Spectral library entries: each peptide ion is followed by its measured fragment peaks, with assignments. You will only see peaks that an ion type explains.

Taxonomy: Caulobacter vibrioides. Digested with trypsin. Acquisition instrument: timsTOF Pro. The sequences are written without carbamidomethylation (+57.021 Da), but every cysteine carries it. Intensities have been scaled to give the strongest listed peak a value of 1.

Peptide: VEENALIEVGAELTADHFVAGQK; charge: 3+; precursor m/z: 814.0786
[
[373.131,0.04] internal EEN
[403.226,0.06] y4
[428.211,0.04] internal ENAL
[444.170,0.04] internal EENA
[472.202,0.04] b4
[515.243,0.09] a5
[526.214,0.07] b5-NH3
[543.240,0.26] b5
[638.312,0.04] b6-H2O
[639.290,0.09] b6-NH3
[656.321,0.21] b6
[751.390,0.07] b7-H2O
[752.379,0.05] b7-NH3
[769.412,0.17] b7
[786.419,0.10] y7
[892.960,0.36] y17²⁺
[898.448,0.06] b8
[901.444,0.09] y8
[972.485,0.15] y9
[1073.530,0.11] y10
[1171.080,0.10] y22²⁺
[1186.622,0.09] y11
[1315.661,0.06] y12
[1386.707,0.06] y13
[1425.698,0.04] y14-H2O
[1443.716,0.61] y14
[1524.776,0.05] y15-H2O
[1542.787,0.48] y15
[1653.808,0.11] y16-H2O
[1671.824,0.94] y16
[1897.995,1.00] y18
[1969.020,0.28] y19
[2083.073,0.42] y20
[2194.090,0.18] y21-H2O
[2212.111,0.99] y21
[2323.127,0.15] y22-H2O
[2341.163,0.20] y22
]
Confidence: 0.99

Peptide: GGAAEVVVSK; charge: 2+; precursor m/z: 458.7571
[
[328.183,0.08] internal EVV
[333.214,0.08] y3
[386.162,0.06] b5
[432.282,0.16] y4
[485.233,0.03] b6
[531.348,0.52] y5
[584.299,0.02] b7
[642.377,0.06] y6-H2O
[660.384,0.65] y6
[731.428,1.00] y7
[802.464,0.10] y8
]
Confidence: 0.99